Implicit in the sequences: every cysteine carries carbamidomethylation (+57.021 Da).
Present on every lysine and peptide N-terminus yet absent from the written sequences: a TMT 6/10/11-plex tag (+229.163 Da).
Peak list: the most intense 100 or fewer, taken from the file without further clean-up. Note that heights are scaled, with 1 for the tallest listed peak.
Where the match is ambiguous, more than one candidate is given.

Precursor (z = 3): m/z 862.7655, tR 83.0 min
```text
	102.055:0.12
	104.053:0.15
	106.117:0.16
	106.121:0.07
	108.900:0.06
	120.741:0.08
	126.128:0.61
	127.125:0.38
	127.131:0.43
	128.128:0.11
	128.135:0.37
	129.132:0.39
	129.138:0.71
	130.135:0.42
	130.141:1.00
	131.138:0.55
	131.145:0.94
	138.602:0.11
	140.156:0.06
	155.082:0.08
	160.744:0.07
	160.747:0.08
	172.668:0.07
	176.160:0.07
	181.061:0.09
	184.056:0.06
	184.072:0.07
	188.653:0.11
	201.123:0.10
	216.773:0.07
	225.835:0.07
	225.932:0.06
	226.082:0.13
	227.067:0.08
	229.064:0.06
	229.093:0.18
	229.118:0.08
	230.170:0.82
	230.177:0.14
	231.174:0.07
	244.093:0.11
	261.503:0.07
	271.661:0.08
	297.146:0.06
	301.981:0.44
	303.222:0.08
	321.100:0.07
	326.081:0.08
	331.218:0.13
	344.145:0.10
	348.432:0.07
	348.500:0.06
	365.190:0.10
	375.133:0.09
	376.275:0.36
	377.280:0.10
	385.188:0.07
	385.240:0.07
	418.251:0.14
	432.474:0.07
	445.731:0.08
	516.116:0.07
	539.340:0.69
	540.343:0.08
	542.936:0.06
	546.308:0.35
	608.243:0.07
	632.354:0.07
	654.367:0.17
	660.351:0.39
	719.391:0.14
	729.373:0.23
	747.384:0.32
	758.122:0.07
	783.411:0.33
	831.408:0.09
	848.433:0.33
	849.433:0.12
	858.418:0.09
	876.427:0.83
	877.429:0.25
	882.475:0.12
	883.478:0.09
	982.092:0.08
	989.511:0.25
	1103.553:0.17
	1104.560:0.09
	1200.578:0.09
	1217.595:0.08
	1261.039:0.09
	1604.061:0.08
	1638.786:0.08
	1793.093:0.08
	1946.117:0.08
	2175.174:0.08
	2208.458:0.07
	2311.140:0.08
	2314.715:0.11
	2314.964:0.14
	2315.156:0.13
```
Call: TSQNSELNNMQDLVEDYK (99%)
Molecular formula: C103[13C]8H178N26[15N]2O40S | Mass error: +2.4 ppm | Cleavages seen: 14 of 17 | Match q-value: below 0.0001 | Taxon: Homo sapiens | Measured neutral mass: 2585.275 Da
Assigned peaks: 376.275 y1; 539.340 y2; 654.367 y3; 783.411 y4; 882.475 y5; 331.218 b1; 418.251 b2; 546.308 b3; 660.351 b4; 747.384 b5; 876.427 b6; 989.511 b7; 1103.553 b8; 1217.595 b9; 729.373 b5-H2O; 858.418 b6-H2O; 1200.578 b9-NH3; 303.222 a1; 632.354 a4; 719.391 a5; 848.433 a6; 201.123 internal DL-CO; 229.093 internal NN; 229.118 internal DL; 244.093 internal QD; 344.145 internal VED; 375.133 internal MQD; 102.055 imm. E; 104.053 imm. M; 230.170 whole tag; 126.128 reporter ion; 127.125 reporter ion; 127.131 reporter ion; 128.128 reporter ion; 128.135 reporter ion; 129.132 reporter ion; 129.138 reporter ion; 130.135 reporter ion; 130.141 reporter ion; 131.138 reporter ion; 131.145 reporter ion; 231.174 whole tag iso1; 377.280 y1 iso1; 540.343 y2 iso1; 849.433 a6 iso1; 877.429 b6 iso1; 883.478 y5 iso1; 1104.560 b8 iso1

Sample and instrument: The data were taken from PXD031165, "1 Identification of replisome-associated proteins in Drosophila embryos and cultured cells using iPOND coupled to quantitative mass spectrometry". Sampled organism(s): Drosophila melanogaster. Enzyme: trypsin. The fragmentation method was HCD.